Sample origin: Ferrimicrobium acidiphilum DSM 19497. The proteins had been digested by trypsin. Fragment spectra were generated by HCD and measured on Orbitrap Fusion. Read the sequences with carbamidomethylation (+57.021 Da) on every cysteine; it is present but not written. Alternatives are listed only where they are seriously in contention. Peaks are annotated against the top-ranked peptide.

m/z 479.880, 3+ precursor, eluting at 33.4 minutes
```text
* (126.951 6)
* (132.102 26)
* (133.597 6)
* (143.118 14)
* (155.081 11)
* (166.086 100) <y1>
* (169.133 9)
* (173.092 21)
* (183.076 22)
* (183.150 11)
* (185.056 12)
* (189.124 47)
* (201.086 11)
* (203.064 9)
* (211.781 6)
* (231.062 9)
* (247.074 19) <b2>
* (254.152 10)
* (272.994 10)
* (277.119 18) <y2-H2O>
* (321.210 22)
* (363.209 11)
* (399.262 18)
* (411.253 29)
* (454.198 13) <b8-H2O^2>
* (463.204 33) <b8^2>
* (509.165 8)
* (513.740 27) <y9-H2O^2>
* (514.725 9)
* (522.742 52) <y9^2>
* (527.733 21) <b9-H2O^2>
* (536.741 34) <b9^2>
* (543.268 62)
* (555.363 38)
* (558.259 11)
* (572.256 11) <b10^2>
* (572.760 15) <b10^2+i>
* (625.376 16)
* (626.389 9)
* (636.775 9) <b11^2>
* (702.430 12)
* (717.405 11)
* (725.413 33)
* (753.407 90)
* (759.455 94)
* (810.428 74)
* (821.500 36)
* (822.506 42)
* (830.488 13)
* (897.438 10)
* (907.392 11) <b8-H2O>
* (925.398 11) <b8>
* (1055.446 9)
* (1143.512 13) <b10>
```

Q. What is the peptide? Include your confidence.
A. MDFVHHGTFAEF
P(correct): 99%

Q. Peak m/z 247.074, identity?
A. The peak at m/z 247.074 is the ion b2, which here means the first 2 residues (MD), charge 1+.

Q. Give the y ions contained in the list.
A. y1 and y9.

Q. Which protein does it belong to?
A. Zinc-type alcohol dehydrogenase-like protein (FEAC_15920, A0A0D8FTQ5), residues 93 to 104.